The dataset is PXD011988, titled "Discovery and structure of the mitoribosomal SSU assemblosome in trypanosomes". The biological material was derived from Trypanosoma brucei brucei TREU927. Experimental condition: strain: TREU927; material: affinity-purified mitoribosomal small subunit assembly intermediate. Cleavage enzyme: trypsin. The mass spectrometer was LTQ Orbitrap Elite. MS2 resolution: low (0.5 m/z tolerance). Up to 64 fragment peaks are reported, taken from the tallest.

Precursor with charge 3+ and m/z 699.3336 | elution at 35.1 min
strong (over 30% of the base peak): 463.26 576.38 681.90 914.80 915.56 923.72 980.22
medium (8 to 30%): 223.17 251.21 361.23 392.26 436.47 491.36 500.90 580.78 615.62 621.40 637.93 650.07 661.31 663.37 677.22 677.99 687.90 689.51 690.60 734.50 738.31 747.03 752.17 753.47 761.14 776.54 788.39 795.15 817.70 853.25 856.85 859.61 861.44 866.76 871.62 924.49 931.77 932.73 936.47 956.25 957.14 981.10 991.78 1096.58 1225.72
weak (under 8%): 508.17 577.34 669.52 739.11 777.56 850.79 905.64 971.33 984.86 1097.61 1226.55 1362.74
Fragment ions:
- y3 +C[Carbamidomethyl]GR, 392.26
- y4 +A, 463.26
- y5 +L, 576.38
- y6 +L, 689.51
- y7 +S, 776.54
- y8 +C[Carbamidomethyl], 936.47
- y9 +C[Carbamidomethyl], 1096.58
- y10 +E, 1225.72
- y11 +H, 1362.74
- y11++, 681.90
- y12++ +I, 738.31
- y13++ +I, 795.15
- y14++ +E, 859.61
- y15++ +Q, 923.72
- y16++ +L, 980.22
- b2 +HL, 251.21
- b5 +QEI, 621.40
- b6 +I, 734.50
- b7 +H, 871.62
- b7++, 436.47
- b8++ +E, 500.90
- b9++ +C[Carbamidomethyl], 580.78
- b12++ +C[Carbamidomethyl]SL, 761.14
- b13++ +L, 817.70
- b14++ +A, 853.25
- b3-H2O, 361.23
- y5 M+1, 577.34
- y7 M+1, 777.56
- y9 M+1, 1097.61
- y10 M+1, 1226.55
Rank 1: HLQEIIHEC[Carbamidomethyl]C[Carbamidomethyl]SLLAC[Carbamidomethyl]GR (firm)
Modified residues: carbamidomethylation on C9, carbamidomethylation on C10 and carbamidomethylation on C15; Formula: C86H142N28O27S3; Calculated mass: 2094.9761 Da; Intensity explained: 54%; Cleavages seen: 14 of 16; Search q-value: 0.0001; Protein's organism: Trypanosoma brucei; Precursor neutral mass: 2094.979 Da; Order not fixed by the main ion series: C15-R17